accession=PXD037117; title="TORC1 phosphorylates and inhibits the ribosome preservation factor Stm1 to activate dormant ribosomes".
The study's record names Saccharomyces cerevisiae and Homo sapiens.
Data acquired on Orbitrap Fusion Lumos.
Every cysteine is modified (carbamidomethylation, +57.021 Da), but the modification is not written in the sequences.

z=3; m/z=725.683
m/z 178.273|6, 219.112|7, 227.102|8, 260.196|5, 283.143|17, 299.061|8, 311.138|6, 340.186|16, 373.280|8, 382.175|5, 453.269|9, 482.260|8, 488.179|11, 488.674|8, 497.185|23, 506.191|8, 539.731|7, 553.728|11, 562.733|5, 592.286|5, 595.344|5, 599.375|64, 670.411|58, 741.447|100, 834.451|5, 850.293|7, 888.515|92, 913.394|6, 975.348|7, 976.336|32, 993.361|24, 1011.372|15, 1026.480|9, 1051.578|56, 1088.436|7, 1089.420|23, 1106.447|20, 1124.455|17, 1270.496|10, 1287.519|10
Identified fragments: none made
Best candidate: no reliable match